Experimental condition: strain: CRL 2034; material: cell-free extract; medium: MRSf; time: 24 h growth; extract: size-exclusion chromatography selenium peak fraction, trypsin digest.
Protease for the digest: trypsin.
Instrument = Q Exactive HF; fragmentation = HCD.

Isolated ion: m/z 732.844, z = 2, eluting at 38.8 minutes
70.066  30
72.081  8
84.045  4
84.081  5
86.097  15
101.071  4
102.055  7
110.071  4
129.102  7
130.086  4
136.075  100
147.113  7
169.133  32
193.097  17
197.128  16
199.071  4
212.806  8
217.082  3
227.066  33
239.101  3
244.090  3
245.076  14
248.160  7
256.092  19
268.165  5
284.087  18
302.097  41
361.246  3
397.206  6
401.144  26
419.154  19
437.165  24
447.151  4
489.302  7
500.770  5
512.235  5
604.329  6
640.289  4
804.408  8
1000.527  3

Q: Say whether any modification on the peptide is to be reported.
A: Negative.

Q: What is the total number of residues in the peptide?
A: Length: 13 residues.

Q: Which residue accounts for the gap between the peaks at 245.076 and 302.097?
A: A difference of 57.021 is observed; it matches glycine (G), residue mass 57.021.

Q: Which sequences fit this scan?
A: EDGYPVAEDQLTK
Reliability: near certain, 99%
Could also be: none

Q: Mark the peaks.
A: 136.075: Y immonium | 302.097: b3 | 227.066: b2-H2O | 169.133: int PV-CO | 70.066: P immonium | 284.087: b3-H2O | 197.128: int PV | 86.097: L/I immonium | 245.076: b2 | 72.081: V immonium | 804.408: y7 | 129.102: y1-H2O | 489.302: y4 | 248.160: y2 | 102.055: a1 | 147.113: y1 | 604.329: y5 | 397.206: int PVAE | 84.081: K-NH3 immonium | 268.165: int PVA | 512.235: int PVAED | 500.770: y9^2 | 84.045: E-H2O immonium | 447.151: b4-H2O | 640.289: int PVAEDQ | 101.071: Q immonium | 130.086: y1-NH3 | 1000.527: y9 | 361.246: y3 | 217.082: a2 | 244.090: int DQ

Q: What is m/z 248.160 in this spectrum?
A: m/z 248.160, ion y2, the last 2 residues (TK), charge 1+.